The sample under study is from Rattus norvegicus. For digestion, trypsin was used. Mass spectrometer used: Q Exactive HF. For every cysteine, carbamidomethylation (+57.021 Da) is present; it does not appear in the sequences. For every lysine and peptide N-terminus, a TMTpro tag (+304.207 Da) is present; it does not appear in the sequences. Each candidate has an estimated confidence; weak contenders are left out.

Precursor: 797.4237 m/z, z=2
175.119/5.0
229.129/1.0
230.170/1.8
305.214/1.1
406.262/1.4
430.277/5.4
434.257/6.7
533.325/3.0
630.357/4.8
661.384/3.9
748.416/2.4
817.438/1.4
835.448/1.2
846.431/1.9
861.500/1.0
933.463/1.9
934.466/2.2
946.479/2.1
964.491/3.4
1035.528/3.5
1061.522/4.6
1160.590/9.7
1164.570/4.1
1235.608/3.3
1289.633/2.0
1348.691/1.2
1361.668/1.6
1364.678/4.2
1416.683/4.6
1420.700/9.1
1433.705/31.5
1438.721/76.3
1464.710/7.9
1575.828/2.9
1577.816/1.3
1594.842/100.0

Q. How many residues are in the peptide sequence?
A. The peptide is 12 residues long.

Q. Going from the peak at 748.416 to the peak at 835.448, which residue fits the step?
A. gap=87.032; residue=serine (S); residue mass=87.032

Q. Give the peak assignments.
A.
mz,ion
175.12,y1
430.28,y4
630.36,y6
846.43,y8
933.46,y9
1061.52,y10
1160.59,y11
434.26,b1
533.33,b2
661.38,b3
748.42,b4
835.45,b5
964.49,b6
1035.53,b7
1164.57,b8
1235.61,b9
1348.69,b10
229.13,y2-17
817.44,b5-18
946.48,b6-18
406.26,a1
305.21,cleaved tag
934.47,y9 isotope

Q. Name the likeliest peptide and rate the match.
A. EVQSSEAEALAR
Probability: 99%

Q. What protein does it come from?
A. DIRAS family GTPase 2 (Diras2, A0A8I5ZKR8), residues 130 to 141.

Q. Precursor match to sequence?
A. The theoretical value, m/z 797.4238, yields a relative error of -0.1 ppm.